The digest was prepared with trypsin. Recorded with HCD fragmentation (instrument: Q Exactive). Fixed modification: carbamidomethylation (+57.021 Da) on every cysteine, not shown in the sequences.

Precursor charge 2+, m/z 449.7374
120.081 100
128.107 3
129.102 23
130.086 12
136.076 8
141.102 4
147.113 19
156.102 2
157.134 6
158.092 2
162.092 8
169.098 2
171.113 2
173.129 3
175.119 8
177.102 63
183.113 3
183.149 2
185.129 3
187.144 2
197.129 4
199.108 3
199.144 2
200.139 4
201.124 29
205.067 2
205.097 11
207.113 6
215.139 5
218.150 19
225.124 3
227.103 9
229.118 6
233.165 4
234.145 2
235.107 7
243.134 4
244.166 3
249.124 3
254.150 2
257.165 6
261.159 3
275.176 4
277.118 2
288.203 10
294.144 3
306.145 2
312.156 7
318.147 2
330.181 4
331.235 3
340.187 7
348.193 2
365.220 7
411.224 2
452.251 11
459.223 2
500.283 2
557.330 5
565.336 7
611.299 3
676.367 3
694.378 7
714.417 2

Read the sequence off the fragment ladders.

The precursor, m/z 449.7374 with charge state 2+, has neutral mass 897.460 Da.

y series, C-terminal residue first, counted from water plus a proton (19.018):
y1 147.113: +128.095 = K
y2 218.150: +71.037 = A
y3 365.220: +147.070 = F
y4 452.251: +87.031 = S
y5 565.336: +113.085 = L/I
y6 694.378: +129.042 = E
Between the last y ion and the whole peptide (MH+): 204.09 = perhaps F + G (order unknown)

Sequence with mass gaps: [204.09 Da]ELSFAK. L = Leu or Ile.

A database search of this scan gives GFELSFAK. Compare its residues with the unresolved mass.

GF weighs 204.090, for the gap of 204.09.
The peptide's calculated mass is 897.460 Da.

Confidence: 99%
Peak labels: immonium F at 120.081 | y1-H2O+ at 129.102 | y1-NH3+ at 130.086 | y1+ at 147.113 | a2+ at 177.102 | y2-H2O+ at 200.139 | y2-NH3+ at 201.124 | b2+ at 205.097 | int. SF-CO at 207.113 | int. EL-CO at 215.139 | y2+ at 218.150 | int. EL-H2O at 225.124 | int. SF at 235.107 | int. EL at 243.134 | int. FE-CO at 249.124 | int. FE at 277.118 | a3+ at 306.145 | y3-NH3+ at 348.193 | y3+ at 365.220 | y4+ at 452.251 | y5+ at 565.336 | y6-H2O+ at 676.367 | y6+ at 694.378